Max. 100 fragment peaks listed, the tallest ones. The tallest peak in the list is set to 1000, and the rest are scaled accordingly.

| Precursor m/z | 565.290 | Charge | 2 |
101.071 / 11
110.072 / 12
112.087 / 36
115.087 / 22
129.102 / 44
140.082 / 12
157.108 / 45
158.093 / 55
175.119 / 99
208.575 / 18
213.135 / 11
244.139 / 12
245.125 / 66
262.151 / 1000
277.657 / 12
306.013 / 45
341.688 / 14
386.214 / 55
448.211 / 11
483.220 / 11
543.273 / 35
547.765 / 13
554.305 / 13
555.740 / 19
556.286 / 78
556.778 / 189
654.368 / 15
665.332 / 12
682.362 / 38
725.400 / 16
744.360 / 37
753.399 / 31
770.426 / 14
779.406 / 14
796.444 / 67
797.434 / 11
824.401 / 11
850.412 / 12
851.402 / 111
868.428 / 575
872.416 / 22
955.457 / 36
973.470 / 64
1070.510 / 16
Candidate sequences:
1. RTGAPAQADSR [99%]
Modified residues: none
Monoisotopic mass: 1128.5636 Da
Bond coverage: 8 of 10
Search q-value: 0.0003
Species: Homo sapiens
Precursor neutral mass: 1128.565 Da
Order not shown by the fragments: G3-A4, P5-A6
Fragment ions:
101.071,immonium Q
112.087,immonium R-NH3
157.108,y_1-H2O
158.093,y_1-NH3
175.119,y_1
244.139,y_2-H2O
245.125,y_2-NH3
262.151,y_2
277.657,b_6²⁺
341.688,b_7²⁺
386.214,b_4
448.211,y_4
483.220,int(PAQAD)
554.305,b_6
556.286,precursor-H2O²⁺
556.778,precursor-NH3²⁺
654.368,a_7
665.332,b_7-NH3
682.362,b_7
725.400,a_8
744.360,y_7
753.399,b_8
850.412,b_9-H2O
851.402,b_9-NH3
868.428,b_9
872.416,y_9
955.457,b_10
973.470,y_10

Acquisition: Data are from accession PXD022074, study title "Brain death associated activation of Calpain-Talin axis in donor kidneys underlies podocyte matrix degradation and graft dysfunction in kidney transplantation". The sample under study is from Homo sapiens. The sample: run type: fraction series; material: kidney cortex biopsy, pooled; fraction: gel slice 19. Enzyme: trypsin. The instrument used was Q Exactive HF.